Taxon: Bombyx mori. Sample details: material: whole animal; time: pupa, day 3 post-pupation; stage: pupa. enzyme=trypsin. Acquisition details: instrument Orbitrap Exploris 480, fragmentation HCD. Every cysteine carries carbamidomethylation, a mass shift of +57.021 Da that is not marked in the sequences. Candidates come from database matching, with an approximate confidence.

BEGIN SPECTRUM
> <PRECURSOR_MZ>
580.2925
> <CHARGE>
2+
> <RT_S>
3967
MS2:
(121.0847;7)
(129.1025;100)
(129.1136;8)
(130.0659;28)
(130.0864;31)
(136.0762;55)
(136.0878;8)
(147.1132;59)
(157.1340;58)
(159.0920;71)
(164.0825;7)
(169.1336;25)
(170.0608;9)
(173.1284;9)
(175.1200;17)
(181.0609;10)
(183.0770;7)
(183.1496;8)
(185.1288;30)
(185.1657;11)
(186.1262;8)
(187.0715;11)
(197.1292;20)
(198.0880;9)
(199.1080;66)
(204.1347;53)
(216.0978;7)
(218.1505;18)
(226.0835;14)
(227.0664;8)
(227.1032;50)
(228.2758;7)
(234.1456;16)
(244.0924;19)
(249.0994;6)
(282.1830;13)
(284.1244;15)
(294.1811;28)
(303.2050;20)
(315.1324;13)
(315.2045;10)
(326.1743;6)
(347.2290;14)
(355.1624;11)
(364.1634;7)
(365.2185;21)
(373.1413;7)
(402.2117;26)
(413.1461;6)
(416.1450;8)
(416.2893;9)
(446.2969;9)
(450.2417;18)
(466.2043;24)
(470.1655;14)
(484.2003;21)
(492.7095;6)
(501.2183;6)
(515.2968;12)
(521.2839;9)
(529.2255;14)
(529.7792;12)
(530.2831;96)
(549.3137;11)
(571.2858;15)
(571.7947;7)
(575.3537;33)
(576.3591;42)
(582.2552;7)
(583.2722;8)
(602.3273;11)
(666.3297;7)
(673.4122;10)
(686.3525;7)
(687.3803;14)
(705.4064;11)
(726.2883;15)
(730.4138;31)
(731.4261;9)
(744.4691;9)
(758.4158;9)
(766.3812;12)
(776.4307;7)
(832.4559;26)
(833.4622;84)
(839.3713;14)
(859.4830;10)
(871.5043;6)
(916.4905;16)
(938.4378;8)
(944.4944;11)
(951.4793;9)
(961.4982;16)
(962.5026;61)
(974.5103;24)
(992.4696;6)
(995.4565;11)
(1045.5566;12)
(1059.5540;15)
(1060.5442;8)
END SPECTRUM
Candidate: QDWGEQLVGK
Est. probability: 99%
Elemental formula: C51H78N14O17; Explained intensity: 29%; Bonds covered: 6 of 9; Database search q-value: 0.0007; Measured neutral mass: 1158.570 Da; Residues the ladder does not order: Q1-D2, G4-Q6
Fragment matches:
y1-H2O 129.1025
y1-NH3 130.0864
y1 147.1132
immonium W 159.0920
y2-H2O 186.1262
y2 204.1347
a2 216.0978
b2-H2O 226.0835
b2-NH3 227.0664
b2 244.0924
y3 303.2050
internal GEQ 315.1324
b3-NH3 413.1461
y4 416.2893
y8-NH3^2 450.2417
b4-NH3 470.1655
precursor-H2O^2 571.2858
b6-H2O 726.2883
y7 730.4138
b7-H2O 839.3713
y8 916.4905
b8-H2O 938.4378
b9-H2O 995.4565